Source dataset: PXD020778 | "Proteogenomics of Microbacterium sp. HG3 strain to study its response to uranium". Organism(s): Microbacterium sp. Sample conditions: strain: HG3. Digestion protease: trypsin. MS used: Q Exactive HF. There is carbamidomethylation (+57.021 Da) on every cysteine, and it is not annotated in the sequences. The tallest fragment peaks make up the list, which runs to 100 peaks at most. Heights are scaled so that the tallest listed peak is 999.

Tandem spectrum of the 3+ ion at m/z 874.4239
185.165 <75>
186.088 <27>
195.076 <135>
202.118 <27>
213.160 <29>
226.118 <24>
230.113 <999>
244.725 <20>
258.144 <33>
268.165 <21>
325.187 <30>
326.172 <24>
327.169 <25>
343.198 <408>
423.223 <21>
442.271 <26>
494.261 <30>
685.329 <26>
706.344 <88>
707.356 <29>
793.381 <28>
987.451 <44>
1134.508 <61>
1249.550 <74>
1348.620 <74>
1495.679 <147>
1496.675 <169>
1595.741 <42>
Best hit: TQLVSGDTGPAVFVDFGHSPDAFEK, confident, 99%
Elemental formula: C118H173N29O39 | Calculated monoisotopic mass: 2620.2445 Da | Error: +2.0 ppm | Matched intensity: 89% | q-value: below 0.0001 | Precursor neutral mass: 2620.250 Da | Order not shown by the fragments: T1-Q2, S5-V12, G17-H18, P20-D21, F23-K25
Ion assignments: 230.113: b2 | 343.198: b3 | 1496.675: y13 isotope | 1495.679: y13 | 706.344: y6 | 185.165: int. LV-CO | 1348.620: y12 | 1249.550: y11 | 1134.508: y10 | 987.451: y9 | 258.144: y2-H2O | 325.187: b3-H2O | 494.261: y4 | 213.160: int. LV | 793.381: y7 | 202.118: a2 | 442.271: b4 | 326.172: b3-NH3 | 226.118: int. GPA | 268.165: int. PAV | 423.223: y3